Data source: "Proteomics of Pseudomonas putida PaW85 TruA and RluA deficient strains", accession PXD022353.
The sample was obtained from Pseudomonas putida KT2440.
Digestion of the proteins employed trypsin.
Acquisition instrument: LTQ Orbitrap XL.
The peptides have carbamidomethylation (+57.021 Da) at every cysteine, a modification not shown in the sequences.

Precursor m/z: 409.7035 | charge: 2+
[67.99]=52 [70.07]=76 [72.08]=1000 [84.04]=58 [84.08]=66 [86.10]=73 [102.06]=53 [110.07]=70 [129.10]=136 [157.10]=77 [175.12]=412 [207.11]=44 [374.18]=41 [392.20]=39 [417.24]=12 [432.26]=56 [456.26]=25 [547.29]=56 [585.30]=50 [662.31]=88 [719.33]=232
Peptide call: VGDDSLGR
Estimated confidence: 99%
Molecular formula: C32H55N11O14 | Precursor error: -0.7 ppm | Bonds covered: 5 of 7 | From protein: 2-ketogluconokinase (kguK, Q88HH9) | Measured neutral mass: 817.392 Da
Fragment assignments:
immonium V: 72.08
immonium L/I: 86.10
a2: 129.10
b2: 157.10
y1: 175.12
y4: 432.26
y5: 547.29
y6: 662.31
y7: 719.33